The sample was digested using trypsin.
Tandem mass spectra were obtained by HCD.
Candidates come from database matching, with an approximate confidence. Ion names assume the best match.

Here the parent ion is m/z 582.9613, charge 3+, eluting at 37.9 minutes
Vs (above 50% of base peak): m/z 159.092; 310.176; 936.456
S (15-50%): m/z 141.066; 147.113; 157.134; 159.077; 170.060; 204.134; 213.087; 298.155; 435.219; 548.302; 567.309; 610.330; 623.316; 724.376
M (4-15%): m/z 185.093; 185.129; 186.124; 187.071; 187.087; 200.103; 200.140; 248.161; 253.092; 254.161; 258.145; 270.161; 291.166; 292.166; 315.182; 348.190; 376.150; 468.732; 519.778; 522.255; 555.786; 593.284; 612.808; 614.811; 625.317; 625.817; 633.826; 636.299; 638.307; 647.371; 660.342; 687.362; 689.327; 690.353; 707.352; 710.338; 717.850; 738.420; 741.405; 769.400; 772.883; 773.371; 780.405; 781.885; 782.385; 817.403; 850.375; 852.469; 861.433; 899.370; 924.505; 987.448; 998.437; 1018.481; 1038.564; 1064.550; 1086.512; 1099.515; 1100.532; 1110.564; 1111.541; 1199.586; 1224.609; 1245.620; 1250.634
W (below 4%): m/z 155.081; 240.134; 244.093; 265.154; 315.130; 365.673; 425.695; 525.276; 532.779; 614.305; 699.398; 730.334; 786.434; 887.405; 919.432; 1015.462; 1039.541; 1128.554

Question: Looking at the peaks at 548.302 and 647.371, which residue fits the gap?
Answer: The match is valine (V): gap 99.069, residue mass 99.068.

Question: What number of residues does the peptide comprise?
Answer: It has 17 residues.

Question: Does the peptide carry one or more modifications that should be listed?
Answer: Yes. Modification(s): carbamidomethylation on C7.

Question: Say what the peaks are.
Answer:
147.113,y1
435.219,y5
567.309,y11^2
157.134,a2
204.134,y2
548.302,y6
817.403,y16^2
717.850,y14^2
348.190,y4
773.371,y15-NH3^2
291.166,y3
315.182,y7-H2O^2
660.342,y13^2
782.385,y15^2 iso1
647.371,y7
185.129,b2
781.885,y15^2
186.124,y2-H2O
772.883,y15-H2O^2
258.145,int ISG
1199.586,b11
315.130,int AQD
240.134,int ISG-H2O

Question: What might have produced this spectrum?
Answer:
1. IAQDADC(+57.02)RAVVISGSGK [90%]

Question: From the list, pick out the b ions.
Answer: b2 and b11.